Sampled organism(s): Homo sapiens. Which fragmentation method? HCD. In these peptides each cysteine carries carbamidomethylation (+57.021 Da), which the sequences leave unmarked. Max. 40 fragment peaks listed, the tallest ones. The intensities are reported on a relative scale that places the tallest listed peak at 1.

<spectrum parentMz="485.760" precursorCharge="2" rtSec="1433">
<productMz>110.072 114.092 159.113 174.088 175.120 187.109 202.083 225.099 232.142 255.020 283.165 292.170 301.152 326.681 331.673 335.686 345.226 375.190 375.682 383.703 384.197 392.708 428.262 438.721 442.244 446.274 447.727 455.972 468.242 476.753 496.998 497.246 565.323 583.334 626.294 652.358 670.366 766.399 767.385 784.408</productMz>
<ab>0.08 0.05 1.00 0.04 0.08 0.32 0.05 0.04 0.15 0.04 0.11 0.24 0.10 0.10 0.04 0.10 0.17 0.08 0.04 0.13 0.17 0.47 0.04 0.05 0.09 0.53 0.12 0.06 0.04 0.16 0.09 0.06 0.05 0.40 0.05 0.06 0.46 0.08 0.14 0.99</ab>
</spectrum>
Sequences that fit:
* SVNSHTIGR (confidence 99%)
Mods: none | Molecular formula: C39H67N15O14 | Matched intensity: 91% | Bond coverage: 8 of 8 | Protein's organism: Homo sapiens | Observed mass: 969.505 Da
What each peak is: 175.120 -> y1; 232.142 -> y2; 345.226 -> y3; 446.274 -> y4; 583.334 -> y5; 292.170 -> y5^2+; 670.366 -> y6; 335.686 -> y6^2+; 784.408 -> y7; 392.708 -> y7^2+; 442.244 -> y8^2+; 187.109 -> b2; 301.152 -> b3; 626.294 -> b6; 428.262 -> y4-H2O; 565.323 -> y5-H2O; 283.165 -> y5-H2O^2+; 652.358 -> y6-H2O; 326.681 -> y6-H2O^2+; 766.399 -> y7-H2O; 767.385 -> y7-NH3; 383.703 -> y7-H2O^2+; 384.197 -> y7-NH3^2+; 159.113 -> a2; 476.753 -> parent-H2O^2+; 174.088 -> internal-NS-CO; 202.083 -> internal-NS; 225.099 -> internal-SH; 110.072 -> imm(H)